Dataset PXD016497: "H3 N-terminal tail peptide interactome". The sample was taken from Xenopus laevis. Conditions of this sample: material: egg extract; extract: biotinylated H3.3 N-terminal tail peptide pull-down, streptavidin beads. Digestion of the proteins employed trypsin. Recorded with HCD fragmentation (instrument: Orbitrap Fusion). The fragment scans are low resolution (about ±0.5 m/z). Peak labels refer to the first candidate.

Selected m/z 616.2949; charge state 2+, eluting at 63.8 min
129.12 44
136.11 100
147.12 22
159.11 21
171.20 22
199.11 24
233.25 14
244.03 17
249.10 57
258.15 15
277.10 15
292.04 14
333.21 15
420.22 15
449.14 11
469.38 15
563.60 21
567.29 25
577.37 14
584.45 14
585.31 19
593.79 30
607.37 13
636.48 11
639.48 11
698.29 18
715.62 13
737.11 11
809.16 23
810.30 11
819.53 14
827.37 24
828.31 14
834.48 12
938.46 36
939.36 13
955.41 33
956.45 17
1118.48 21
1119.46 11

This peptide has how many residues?
9 amino acid residues.

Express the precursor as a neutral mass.
1230.575 Da [(m/z − 1.00728) × 2].

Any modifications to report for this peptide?
No, nothing to report.

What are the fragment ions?
136.11,imm. Y
249.10,a2
129.12,y1-18
938.46,y7-17
955.41,y7
567.29,y4
827.37,y6
147.12,y1
159.11,imm. W
1118.48,y8
698.29,y5
956.45,y7 13C
333.21,y2
469.38,y7-18^2+
420.22,y3
277.10,b2
828.31,y6 13C
939.36,y7-17 13C
607.37,prec-18^2+
1119.46,y8 13C

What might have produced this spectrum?
LYQEMFSWK (99%)

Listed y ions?
y1, y2, y3, y4, y5, y6, y7 and y8.